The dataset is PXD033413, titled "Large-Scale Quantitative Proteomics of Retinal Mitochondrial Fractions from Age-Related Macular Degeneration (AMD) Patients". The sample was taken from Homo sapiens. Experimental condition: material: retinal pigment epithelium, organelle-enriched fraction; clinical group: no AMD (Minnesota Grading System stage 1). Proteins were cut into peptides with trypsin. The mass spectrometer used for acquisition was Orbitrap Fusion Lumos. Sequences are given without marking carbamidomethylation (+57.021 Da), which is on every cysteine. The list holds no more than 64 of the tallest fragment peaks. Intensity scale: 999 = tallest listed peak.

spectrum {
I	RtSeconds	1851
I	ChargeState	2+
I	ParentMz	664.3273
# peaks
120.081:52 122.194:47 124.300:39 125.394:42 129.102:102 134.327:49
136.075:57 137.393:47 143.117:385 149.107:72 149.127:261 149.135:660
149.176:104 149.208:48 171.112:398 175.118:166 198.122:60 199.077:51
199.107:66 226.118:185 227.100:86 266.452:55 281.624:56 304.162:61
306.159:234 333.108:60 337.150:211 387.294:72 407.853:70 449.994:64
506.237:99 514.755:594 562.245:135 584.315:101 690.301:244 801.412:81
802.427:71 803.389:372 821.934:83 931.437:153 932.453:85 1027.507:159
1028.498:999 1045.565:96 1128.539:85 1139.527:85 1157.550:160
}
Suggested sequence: AVEPQLQEEER (very high)
Chemical formula: C55H90N16O22
Theoretical neutral mass: 1326.6416 Da
Bond coverage: 8 of 10
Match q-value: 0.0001
Protein's organism: Homo sapiens
Observed mass: 1326.640 Da
Stretches of unproven order: A1-V2
Annotation: 175.118 = y_1 +R, 304.162 = y_2 +E, 562.245 = y_4 +EE, 690.301 = y_5 +Q, 803.389 = y_6 +L, 931.437 = y_7 +Q, 1028.498 = y_8 +P, 514.755 = y_8²⁺, 1157.550 = y_9 +E, 171.112 = b_2 +AV, 506.237 = y_8-NH3²⁺, 1139.527 = y_9-H2O, 143.117 = a_2, 198.122 = internal PQ-CO, 199.107 = internal EP-CO, 226.118 = internal PQ, 227.100 = internal EP